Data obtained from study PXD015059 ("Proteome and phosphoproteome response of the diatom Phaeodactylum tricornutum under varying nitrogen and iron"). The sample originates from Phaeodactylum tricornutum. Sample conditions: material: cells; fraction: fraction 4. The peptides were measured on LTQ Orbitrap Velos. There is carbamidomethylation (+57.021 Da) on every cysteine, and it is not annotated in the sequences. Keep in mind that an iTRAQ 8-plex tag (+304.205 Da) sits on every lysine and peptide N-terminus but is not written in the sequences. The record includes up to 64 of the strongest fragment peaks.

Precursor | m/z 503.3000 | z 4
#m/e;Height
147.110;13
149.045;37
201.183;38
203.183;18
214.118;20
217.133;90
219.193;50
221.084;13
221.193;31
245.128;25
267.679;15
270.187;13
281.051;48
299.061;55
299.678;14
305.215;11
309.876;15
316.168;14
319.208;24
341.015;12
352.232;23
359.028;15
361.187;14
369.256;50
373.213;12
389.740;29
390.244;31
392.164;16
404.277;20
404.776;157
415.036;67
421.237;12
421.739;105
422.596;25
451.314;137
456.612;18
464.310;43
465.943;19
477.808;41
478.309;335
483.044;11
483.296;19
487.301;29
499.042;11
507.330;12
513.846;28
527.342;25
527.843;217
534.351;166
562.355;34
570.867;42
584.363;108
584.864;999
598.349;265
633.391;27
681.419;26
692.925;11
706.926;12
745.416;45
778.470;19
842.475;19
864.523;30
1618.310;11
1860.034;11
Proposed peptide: KAFVNPFM[Oxidation]K
Probability correct: 99%
Runners-up: none
PTMs: oxidation on M8
Calculated mass: 2009.1900 Da
Measured neutral mass: 2009.171 Da
Order not shown by the fragments: none
Explained peaks:
214.118 internal VN
217.133 internal PF-CO
245.128 internal PF
267.679 y2-CH4SO^2
299.678 y2^2
305.215 intact tag
361.187 internal FVN
369.256 b1^2
373.213 y3^2
389.740 y4-CH4SO^2
392.164 internal PFM[Oxidation]
404.776 b2^2
421.739 y4^2
451.314 y1
478.309 b3^2
487.301 parent-CH4SO^4
499.042 parent-NH3^4
527.843 b4^2
534.351 y2-CH4SO
584.864 b5^2
598.349 y2
633.391 b6^2
681.419 y3-CH4SO
706.926 b7^2
745.416 y3
778.470 y4-CH4SO
842.475 y4